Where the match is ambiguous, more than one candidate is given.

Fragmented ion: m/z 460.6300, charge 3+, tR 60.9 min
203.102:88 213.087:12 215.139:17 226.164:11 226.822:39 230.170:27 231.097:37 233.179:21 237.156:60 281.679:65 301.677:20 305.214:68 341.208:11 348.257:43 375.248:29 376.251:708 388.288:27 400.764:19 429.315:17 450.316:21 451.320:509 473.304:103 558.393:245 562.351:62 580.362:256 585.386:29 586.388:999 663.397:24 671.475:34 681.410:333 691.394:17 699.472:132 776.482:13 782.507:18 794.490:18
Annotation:
- 203.102: internal TE-CO
- 213.087: internal TE-H2O
- 215.139: internal IT
- 226.164: y1++
- 231.097: internal TE
- 281.679: y2-H2O++
- 305.214: tag ion
- 341.208: y3++
- 348.257: a1+
- 376.251: b1+
- 451.320: y1+
- 473.304: b2+
- 558.393: a3+
- 562.351: y2-H2O+
- 580.362: y2+
- 586.388: b3+
- 663.397: y3-H2O+
- 671.475: a4+
- 681.410: y3+
- 699.472: b4+
- 776.482: y4-H2O+
- 782.507: b5-H2O+
- 794.490: y4+
Leading candidate: [TMTpro]-APLITEK[TMTpro] [0.99]
Modifications: a TMTpro tag on the N-terminus and a TMTpro tag on K7 | Molecular formula: C51[13C]14H112N10[15N]4O17 | Theoretical neutral mass: 1378.8681 Da | Error: +0.1 ppm | Matched intensity: 92% | Neutral mass: 1378.868 Da

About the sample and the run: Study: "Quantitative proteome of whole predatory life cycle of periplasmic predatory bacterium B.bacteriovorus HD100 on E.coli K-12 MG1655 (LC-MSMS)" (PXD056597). Sampled organism(s): Bdellovibrio bacteriovorus HD100. Conditions of this sample: strain: HD100 and K-12 MG1655; material: cell pellet; genotype: wild type; medium: Ca/HEPES buffer. The proteins had been digested by trypsin. What were the spectra measured on? Orbitrap Fusion Lumos.